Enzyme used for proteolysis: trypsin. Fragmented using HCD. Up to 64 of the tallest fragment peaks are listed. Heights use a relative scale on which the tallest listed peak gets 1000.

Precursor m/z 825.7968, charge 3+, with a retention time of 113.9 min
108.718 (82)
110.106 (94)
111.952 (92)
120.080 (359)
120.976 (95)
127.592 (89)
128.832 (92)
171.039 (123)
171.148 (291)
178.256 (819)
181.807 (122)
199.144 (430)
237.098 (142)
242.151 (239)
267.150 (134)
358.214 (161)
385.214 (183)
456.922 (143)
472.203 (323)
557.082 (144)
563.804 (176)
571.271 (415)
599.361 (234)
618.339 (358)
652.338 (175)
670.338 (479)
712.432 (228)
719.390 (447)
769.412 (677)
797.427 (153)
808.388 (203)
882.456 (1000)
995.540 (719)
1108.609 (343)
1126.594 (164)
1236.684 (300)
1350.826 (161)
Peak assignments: 618.339 y6 | 719.390 y7 +T | 882.456 y8 +Y | 995.540 y9 +L | 1108.609 y10 +L | 1236.684 y11 +Q | 199.144 b2 +VV | 670.338 b7 | 769.412 b8 +V | 1126.594 b11 +PLF | 652.338 b7-H2O | 171.148 a2 | 242.151 internal IQ | 358.214 internal PLF | 120.080 immonium F
Ranked matches: {"VVVDADAVPLFIQLLYTGSVEVK": 0.90}
Monoisotopic mass: 2474.3672 Da; Matched intensity: 59%; Bonds covered: 10 of 22; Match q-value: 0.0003